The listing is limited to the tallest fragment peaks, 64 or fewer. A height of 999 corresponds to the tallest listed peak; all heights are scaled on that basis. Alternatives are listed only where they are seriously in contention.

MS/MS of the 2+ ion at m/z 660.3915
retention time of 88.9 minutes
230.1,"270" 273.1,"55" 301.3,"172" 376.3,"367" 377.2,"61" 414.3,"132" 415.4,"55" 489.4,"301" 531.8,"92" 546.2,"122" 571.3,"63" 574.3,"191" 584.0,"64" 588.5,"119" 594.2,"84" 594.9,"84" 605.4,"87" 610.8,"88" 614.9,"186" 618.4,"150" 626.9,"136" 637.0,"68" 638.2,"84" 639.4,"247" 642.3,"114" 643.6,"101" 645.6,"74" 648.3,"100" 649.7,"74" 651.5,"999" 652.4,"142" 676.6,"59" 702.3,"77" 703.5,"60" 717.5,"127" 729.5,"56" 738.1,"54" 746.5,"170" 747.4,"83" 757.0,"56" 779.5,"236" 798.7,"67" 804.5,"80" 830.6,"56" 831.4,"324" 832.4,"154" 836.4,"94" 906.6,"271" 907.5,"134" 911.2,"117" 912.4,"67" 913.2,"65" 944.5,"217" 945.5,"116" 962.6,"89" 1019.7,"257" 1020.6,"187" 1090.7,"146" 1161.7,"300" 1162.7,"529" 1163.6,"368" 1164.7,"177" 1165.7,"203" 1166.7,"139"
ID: (+229.16)-ALC(+57.02)QELK(+229.16) (confidence 0.99)
PTMs: a TMT 6/10/11-plex tag on the N-terminus, carbamidomethylation on C3 and a TMT 6/10/11-plex tag on K7
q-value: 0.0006
Source protein: Disks large homolog 5 (DLG5, Q8TDM6)
Observed mass: 1318.768 Da
Annotation: 273.1 a1 | 301.3 b1 | 376.3 y1 | 377.2 y1 13C | 414.3 b2 | 489.4 y2 | 574.3 b3 | 618.4 y3 | 651.5 p-H2O²⁺ | 702.3 b4 | 729.5 y4-NH3 | 746.5 y4 | 747.4 y4 13C | 831.4 b5 | 832.4 b5 13C | 906.6 y5 | 907.5 y5 13C | 944.5 b6 | 945.5 b6 13C | 1019.7 y6 | 1020.6 y6 13C

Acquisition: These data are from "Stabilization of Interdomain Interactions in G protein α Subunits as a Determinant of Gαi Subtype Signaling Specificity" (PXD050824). This one is from Homo sapiens. Peptides were produced with trypsin as the protease. For these measurements the instrument was Orbitrap Fusion and fragmentation was done by CID. Fragments were measured at unit resolution, so match them within 0.5 m/z.